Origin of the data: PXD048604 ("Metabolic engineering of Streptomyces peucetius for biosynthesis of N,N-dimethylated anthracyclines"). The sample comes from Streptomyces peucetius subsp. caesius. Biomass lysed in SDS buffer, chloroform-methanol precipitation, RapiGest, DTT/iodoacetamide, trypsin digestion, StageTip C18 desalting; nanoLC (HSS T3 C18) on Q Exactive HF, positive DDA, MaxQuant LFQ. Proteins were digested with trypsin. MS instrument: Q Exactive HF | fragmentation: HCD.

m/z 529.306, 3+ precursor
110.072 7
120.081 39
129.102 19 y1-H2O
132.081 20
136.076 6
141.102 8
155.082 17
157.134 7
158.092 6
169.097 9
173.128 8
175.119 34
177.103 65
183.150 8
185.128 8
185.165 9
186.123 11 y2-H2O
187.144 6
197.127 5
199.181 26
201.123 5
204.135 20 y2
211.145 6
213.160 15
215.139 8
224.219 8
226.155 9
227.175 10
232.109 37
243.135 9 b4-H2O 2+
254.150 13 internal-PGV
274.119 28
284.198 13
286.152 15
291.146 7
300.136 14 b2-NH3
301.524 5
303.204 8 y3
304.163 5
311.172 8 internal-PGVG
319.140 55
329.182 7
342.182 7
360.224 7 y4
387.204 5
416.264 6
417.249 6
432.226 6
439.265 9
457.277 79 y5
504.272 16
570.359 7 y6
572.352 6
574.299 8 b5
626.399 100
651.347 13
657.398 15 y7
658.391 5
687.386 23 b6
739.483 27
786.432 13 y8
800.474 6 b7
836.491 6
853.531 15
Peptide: MK(cam)VSALLESLPGVGK
Conf.: possible, 45%
Competing matches: (cam)-MKVSALLESLPGVGK [unlikely, 20%]
Localization is not certain.